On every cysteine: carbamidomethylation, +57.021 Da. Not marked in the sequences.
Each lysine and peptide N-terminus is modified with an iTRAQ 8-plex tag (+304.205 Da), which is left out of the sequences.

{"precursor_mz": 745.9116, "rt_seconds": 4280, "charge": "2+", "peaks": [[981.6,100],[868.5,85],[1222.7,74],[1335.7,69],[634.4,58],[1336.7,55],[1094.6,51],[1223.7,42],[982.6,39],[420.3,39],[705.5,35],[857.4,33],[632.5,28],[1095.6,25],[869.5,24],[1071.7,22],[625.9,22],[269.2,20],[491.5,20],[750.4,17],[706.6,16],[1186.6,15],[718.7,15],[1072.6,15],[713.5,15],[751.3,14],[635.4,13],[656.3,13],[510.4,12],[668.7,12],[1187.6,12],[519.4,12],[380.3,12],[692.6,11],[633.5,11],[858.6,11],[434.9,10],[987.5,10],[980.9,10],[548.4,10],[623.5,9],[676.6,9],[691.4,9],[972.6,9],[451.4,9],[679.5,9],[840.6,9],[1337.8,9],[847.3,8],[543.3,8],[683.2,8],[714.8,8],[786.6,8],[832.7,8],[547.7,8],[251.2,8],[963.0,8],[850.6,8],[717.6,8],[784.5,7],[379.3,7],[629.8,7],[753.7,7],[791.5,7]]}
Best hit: DVDAYLLQLH (prob. 99%)
PTMs: only the fixed ones | Calculated mass: 1489.8083 Da | Share of listed intensity explained: 72% | From protein: RCG27010 (Katnbl1, F7FMD9) | Location: 290-299
Annotation: 981.6 (b6), 868.5 (b5), 1222.7 (b8), 1335.7 (b9), 634.4 (b3), 1336.7 (b9 13C), 1094.6 (b7), 1223.7 (b8 13C), 982.6 (b6 13C), 420.3 (b1), 705.5 (b4), 857.4 (y7), 1095.6 (b7 13C), 869.5 (b5 13C), 1071.7 (y9), 269.2 (y2), 491.5 (a2), 706.6 (b4 13C), 1072.6 (y9 13C), 635.4 (b3 13C), 510.4 (y4), 519.4 (b2), 380.3 (y3-NH3), 858.6 (y7 13C), 623.5 (y5), 972.6 (y8), 840.6 (y7-NH3 or a5), 786.6 (y6), 251.2 (y2-H2O), 850.6 (b5-H2O), 379.3 (y3-H2O)

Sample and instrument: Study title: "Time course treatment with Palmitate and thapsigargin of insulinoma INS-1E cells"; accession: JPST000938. Biological source: Rattus rattus. Conditions of this sample: material: INS-1E insulinoma cells; strain: INS-1E. The proteins underwent trypsin digestion. MS/MS on LTQ Orbitrap Velos, fragmentation by CID. MS2 resolution: low (0.5 m/z tolerance).